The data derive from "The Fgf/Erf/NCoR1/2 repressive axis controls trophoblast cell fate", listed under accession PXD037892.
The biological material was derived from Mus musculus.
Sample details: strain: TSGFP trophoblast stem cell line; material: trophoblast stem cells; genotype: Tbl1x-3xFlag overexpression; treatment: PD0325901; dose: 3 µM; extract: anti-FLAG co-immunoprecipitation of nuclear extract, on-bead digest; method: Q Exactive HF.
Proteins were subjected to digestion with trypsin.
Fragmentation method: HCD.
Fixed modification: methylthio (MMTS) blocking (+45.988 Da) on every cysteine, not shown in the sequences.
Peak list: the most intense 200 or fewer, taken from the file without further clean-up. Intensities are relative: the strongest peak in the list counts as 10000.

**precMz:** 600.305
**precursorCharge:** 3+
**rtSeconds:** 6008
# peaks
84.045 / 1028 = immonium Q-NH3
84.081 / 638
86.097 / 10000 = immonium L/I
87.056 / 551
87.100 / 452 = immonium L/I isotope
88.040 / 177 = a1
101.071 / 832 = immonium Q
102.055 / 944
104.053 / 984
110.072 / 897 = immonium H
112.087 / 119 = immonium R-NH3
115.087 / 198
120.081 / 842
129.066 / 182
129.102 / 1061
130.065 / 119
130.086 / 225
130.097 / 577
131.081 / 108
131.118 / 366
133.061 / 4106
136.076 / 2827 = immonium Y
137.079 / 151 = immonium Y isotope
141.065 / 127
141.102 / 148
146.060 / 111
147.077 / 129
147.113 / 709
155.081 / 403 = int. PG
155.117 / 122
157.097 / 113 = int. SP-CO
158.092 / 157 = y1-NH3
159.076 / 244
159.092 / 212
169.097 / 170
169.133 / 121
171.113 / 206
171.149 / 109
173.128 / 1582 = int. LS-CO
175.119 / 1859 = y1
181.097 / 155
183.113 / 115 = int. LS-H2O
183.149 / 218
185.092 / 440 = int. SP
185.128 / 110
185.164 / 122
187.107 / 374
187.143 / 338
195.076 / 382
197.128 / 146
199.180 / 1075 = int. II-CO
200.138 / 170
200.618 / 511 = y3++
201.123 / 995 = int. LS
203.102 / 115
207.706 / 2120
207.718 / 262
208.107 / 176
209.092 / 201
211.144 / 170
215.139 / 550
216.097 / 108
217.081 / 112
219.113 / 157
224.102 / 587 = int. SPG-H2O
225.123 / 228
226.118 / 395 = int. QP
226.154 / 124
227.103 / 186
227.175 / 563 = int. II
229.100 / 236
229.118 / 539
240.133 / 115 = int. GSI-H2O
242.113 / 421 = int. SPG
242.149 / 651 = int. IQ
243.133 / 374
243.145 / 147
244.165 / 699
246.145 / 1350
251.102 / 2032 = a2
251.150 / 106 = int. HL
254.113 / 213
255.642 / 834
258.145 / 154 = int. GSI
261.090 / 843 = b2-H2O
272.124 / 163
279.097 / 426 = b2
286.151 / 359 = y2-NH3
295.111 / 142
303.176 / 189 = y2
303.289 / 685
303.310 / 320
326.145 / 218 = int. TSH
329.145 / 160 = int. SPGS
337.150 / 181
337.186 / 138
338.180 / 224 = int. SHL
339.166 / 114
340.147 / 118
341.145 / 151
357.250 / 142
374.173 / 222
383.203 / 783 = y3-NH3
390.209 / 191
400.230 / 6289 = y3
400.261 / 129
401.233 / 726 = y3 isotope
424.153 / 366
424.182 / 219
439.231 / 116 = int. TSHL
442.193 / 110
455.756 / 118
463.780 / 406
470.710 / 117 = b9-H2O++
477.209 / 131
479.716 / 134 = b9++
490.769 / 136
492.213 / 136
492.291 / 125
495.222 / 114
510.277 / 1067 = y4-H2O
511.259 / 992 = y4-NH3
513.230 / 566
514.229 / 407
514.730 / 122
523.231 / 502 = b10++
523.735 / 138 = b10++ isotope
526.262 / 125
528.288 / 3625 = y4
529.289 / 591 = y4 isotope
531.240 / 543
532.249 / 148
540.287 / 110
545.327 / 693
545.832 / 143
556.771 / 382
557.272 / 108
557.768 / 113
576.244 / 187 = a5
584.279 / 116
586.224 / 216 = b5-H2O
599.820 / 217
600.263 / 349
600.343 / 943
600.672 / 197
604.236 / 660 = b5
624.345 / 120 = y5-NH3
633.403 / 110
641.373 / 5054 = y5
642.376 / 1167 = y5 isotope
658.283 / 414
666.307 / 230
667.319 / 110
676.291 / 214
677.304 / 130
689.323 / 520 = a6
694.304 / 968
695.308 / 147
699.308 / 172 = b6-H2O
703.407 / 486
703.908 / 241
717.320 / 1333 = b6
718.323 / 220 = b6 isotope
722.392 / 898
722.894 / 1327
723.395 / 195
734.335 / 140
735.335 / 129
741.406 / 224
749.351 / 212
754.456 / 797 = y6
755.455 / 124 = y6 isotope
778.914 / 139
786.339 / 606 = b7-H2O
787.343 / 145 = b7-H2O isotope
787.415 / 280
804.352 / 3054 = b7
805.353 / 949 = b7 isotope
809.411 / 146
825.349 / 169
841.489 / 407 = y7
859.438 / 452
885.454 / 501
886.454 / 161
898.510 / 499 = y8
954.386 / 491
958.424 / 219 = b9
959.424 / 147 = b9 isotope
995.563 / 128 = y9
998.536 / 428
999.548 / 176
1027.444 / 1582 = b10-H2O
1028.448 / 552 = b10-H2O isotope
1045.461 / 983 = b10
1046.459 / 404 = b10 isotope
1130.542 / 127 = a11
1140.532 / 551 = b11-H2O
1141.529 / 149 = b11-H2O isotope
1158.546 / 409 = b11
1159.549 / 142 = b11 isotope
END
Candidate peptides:
1. DYTSHLSPGSIIQPQR (99%)
Calculated monoisotopic mass: 1797.9010 Da
Bonds covered: 12 of 15
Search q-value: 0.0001
Observed mass: 1797.893 Da